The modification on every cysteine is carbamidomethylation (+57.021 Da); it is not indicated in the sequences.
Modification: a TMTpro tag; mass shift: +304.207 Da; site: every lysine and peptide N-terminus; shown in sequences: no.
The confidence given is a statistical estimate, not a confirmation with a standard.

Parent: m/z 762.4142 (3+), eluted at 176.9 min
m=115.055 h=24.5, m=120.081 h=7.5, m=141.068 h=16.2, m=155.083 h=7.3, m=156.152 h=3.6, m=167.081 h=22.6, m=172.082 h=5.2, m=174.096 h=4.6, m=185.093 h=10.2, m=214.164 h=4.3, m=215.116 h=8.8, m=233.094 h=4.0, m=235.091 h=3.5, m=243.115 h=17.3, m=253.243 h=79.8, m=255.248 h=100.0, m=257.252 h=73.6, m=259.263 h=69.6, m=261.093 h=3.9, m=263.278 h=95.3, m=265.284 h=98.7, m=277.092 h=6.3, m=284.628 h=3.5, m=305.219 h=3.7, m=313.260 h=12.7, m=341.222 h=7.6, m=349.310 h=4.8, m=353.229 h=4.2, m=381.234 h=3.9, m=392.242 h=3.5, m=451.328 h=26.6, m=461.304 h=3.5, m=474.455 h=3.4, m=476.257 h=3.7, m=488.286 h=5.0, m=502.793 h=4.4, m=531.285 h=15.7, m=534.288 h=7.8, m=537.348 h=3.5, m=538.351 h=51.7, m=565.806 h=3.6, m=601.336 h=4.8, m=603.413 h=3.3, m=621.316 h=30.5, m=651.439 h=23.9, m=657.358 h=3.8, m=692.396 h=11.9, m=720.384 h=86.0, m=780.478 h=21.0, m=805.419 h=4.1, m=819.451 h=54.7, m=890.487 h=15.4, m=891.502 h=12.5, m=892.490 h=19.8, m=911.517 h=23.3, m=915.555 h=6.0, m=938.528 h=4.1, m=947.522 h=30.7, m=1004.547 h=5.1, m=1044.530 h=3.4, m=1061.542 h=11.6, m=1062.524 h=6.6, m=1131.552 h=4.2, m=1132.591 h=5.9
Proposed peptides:
1. NDSVVAGGGAIEMELSK (confidence 99%)
PTMs: only the fixed ones | Chemical formula: C85[13C]14H167N21[15N]4O33S | Monoisotopic mass: 2284.2230 Da | Mass error: -1.0 ppm | Cleavages seen: 13 of 16 | Measured neutral mass: 2284.221 Da | Order not fixed by the main ion series: N1-D2, I11-E12, S16-K17
Ions assigned: 534.288: b2, 538.351: y2, 621.316: b3, 651.439: y3, 720.384: b4, 780.478: y4, 819.451: b5, 890.487: b6, 911.517: y5, 947.522: b7, 1004.547: b8, 1044.530: b9-NH3, 1061.542: b9, 1132.591: b10

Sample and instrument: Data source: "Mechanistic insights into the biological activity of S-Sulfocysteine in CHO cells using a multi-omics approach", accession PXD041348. The sample was taken from Cricetulus griseus. Digestion was done with trypsin. Spectrometer: timsTOF Pro.